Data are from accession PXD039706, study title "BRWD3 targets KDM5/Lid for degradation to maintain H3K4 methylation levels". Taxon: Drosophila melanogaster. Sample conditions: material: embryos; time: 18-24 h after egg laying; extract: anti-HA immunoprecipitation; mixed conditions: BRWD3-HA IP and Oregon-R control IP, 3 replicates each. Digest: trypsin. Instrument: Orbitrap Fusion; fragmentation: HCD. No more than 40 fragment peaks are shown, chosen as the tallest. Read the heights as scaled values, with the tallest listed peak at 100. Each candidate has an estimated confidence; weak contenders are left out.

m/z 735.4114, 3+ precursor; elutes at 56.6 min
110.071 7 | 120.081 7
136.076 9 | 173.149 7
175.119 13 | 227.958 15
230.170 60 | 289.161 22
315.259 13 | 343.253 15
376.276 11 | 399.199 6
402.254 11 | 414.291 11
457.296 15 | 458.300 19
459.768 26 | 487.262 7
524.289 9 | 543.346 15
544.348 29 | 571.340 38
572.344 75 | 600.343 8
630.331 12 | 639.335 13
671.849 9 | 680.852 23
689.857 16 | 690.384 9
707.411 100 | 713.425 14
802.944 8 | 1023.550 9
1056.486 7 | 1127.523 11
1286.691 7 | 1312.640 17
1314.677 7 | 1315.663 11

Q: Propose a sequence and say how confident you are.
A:
  (+229.16)-K(+229.16)TDDEETTIILAGPSR	very high, 99%

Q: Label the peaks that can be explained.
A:
175.119 → y(1)
487.262 → y(5)
600.343 → y(6)
713.425 → y(7)
1286.691 → y(12)
402.254 → b(3)(2+)
459.768 → b(4)(2+)
524.289 → b(5)(2+)
639.335 → b(7)(2+)
689.857 → b(8)(2+)
802.944 → b(10)(2+)
399.199 → y(4)-NH3
630.331 → b(7)-H2O(2+)
680.852 → b(8)-H2O(2+)
230.170 → tag ion

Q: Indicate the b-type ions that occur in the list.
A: b3, b4, b5, b7, b8 and b10.

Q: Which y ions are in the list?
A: y1, y5, y6, y7 and y12.

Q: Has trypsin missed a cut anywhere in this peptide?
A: Uncut after K1; total 1.